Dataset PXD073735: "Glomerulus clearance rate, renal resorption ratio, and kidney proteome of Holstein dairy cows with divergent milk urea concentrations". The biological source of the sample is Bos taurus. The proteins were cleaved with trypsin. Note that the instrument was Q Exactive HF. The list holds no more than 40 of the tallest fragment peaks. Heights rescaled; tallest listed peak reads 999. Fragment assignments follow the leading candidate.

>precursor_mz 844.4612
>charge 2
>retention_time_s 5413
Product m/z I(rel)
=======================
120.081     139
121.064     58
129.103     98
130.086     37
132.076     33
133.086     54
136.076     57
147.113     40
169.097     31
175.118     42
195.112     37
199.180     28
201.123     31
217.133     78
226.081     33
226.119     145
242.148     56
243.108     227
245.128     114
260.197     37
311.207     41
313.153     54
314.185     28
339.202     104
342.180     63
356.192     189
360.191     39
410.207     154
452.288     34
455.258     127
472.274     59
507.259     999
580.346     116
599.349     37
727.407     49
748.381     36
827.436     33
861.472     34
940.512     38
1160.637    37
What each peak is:
Imm-F 120.081
int. PA 169.097
int. PP 195.112
int. FP-CO 217.133
b2-NH3 226.081
int. QP 226.119
int. QI 242.148
b2 243.108
int. FP 245.128
y2 313.153
int. LQP 339.202
int. PPF 342.180
b3 356.192
y3 410.207
int. ILQP 452.288
b4 455.258
y4 507.259
int. PAGILQ 580.346
b8 827.436
y7 861.472
b9 940.512
Top hit: NQIVFPAGILQPPFF - very high, 99%
Mods: none | Chemical formula: C84H122N18O19 | Mass error: -3.3 ppm | Share of listed intensity explained: 77% | Cleavages seen: 8 of 14 | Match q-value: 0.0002